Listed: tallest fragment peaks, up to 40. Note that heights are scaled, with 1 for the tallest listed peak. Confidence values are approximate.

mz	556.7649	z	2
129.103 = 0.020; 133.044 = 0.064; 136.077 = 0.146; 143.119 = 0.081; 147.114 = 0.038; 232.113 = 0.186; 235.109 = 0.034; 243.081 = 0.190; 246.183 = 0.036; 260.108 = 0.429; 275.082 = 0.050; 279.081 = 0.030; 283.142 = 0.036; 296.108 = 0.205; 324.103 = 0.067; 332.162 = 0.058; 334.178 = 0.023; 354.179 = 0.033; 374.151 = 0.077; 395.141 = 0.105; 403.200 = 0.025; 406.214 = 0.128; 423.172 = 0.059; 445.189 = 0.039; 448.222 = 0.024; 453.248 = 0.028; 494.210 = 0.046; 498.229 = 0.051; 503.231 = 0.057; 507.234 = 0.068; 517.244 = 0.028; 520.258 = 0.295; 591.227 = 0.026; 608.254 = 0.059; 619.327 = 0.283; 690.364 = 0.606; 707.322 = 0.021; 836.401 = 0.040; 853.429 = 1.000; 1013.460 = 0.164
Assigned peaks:
147.11  y1 +K
246.18  y2 +V
406.21  y3 +C[+57.0215]
520.26  y4 +N
619.33  y5 +V
690.36  y6 +A
853.43  y7 +Y
1013.46  y8 +C[+57.0215]
507.23  y8(2+)
260.11  b2 +VC[+57.0215]
423.17  b3 +Y
494.21  b4 +A
707.32  b6 +VN
129.10  y1-18
503.23  y4-17
836.40  y7-17
232.11  a2
235.11  internal YA
275.08  internal NC[+57.0215]
296.11  internal C[+57.0215]Y-28
324.10  internal C[+57.0215]Y
334.18  internal YAV
374.15  internal VNC[+57.0215]
395.14  internal C[+57.0215]YA
445.19  internal AVNC[+57.0215]
448.22  internal YAVN
133.04  Imm-C(cam)
136.08  Imm-Y
Sequence: VC[+57.0215]YAVNC[+57.0215]VK
Confidence in the match: 99%
Formula: C47H77N13O14S2 | Theoretical neutral mass: 1111.5154 Da | Mass error: -0.2 ppm | Intensity explained: 87% | Cleavages seen: 8 of 8 | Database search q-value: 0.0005 | Protein: Putative beta-lactamase-inhibitor-like PepSY-like domain-containing protein (KsCSTR_11970, Q1PYA3) | Precursor neutral mass: 1111.515 Da

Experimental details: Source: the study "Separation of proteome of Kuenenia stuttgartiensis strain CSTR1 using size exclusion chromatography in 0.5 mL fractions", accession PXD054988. Organism(s): Candidatus Kuenenia stuttgartensis. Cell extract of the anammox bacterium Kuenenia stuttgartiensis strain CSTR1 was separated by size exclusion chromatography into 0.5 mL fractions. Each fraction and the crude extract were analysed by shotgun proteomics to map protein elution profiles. Sample details: run type: fraction series; strain: CSTR1; material: cell extract; extract: size exclusion fraction F17 (0.5 mL); fraction: F17. Proteins were cut into peptides with trypsin. Precursors were fragmented using HCD; instrument: Orbitrap Fusion.